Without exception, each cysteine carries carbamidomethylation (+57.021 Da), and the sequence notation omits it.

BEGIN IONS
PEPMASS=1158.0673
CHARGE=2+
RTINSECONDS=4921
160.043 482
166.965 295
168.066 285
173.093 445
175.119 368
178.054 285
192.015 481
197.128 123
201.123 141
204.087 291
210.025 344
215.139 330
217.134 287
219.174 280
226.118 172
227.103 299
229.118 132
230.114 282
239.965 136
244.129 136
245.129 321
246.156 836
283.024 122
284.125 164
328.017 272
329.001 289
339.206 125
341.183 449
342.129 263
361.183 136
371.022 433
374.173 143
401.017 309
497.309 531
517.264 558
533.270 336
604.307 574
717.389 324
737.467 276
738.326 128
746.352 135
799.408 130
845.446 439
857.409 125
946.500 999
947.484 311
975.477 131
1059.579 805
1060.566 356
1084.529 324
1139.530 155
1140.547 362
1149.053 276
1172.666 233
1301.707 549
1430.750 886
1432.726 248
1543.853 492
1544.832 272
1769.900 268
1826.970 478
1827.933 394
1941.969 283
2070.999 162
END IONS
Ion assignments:
175.119  y(1)+
246.156  y(2)+
361.183  y(3)+
533.270  y(5)+
604.307  y(6)+
717.389  y(7)+
845.446  y(8)+
946.500  y(9)+
1059.579  y(10)+
1172.666  y(11)+
1301.707  y(12)+
1430.750  y(13)+
1543.853  y(14)+
1826.970  y(17)+
1941.969  y(18)+
2070.999  y(19)+
1084.529  y(20)++
245.129  b(2)+
374.173  b(3)+
217.134  a(2)+
1149.053  precursor-H2O++
173.093  int(AT)
197.128  int(LT-H2O)
215.139  int(LT)
226.118  int(ATA-H2O)
227.103  int(PE)
230.114  int(TQ)
244.129  int(ATA)
284.125  int(GPE)
342.129  int(PED)
Peptide: FPEDGPELEEILTQLATADAR
Confidence: 90%
Molecular formula: C101H159N25O37
Calculated mass: 2314.1329 Da
Precursor error: -5.5 ppm
Matched intensity: 55%
Bonds covered: 17 of 20
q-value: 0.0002
Protein match: Dipeptidyl peptidase 3 (DPP3, Q9NY33)
Residues: 704-724
Species: Homo sapiens
Observed mass: 2314.120 Da
Order not fixed by the main ion series: G5-E7, T17-A18

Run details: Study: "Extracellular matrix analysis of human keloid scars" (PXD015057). Taxon: Homo sapiens. Sample details: material: dermis (de-epithelialized skin); extract: 0.5 M sodium chloride (loosely bound ECM fraction). Cleavage enzyme: trypsin. For these measurements the instrument was Q Exactive.